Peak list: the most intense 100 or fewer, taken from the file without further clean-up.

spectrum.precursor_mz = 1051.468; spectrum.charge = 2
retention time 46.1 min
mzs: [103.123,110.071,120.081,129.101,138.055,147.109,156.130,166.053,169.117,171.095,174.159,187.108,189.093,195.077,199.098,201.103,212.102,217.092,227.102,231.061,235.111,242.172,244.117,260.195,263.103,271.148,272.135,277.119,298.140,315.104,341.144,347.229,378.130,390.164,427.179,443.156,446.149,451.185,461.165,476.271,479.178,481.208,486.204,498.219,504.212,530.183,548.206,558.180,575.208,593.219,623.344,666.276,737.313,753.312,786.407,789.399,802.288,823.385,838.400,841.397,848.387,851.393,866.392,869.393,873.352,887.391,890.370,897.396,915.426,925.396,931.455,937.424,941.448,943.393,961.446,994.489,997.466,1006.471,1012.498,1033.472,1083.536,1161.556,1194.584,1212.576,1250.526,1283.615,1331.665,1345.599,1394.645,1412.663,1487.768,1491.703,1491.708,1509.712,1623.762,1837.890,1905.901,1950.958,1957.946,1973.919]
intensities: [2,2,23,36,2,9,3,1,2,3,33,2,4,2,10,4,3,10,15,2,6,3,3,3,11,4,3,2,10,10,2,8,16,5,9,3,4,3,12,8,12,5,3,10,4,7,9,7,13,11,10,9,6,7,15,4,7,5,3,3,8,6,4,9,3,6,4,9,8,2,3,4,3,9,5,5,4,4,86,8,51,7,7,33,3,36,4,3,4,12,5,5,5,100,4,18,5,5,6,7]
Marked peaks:
y(2) 260.20
y(3) 347.23
y(4) 476.27
y(5) 623.34
y(6) 786.41
y(8) 1012.50
y(9) 1083.54
y(10) 1212.58
y(11) 1283.62
y(12) 1412.66
y(13) 1509.71
y(14) 1623.76
b(2) 263.10
b(3) 378.13
b(4) 479.18
b(5) 593.22
y(1)-H2O 129.10
y(8)-H2O 994.49
y(12)-H2O 1394.65
y(13)-H2O 1491.70
b(4)-H2O 461.17
b(5)-H2O 575.21
b(7)-NH3 802.29
a(2) 235.11
a(4) 451.19
int. NP 212.10
int. PE 227.10
int. DD 231.06
int. FE 277.12
int. PEA 298.14
int. NPE 341.14
int. PEY 390.16
int. PEAE 427.18
int. DDTN 446.15
int. PEAEA 498.22
int. PEYFE 666.28
int. PEYFES 753.31
Imm-F 120.08
Call: FDDTNPEAEAPEYFESIK (confident)
Share of listed intensity explained: 64% | Neutral mass: 2100.921 Da

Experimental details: The protease used was trypsin.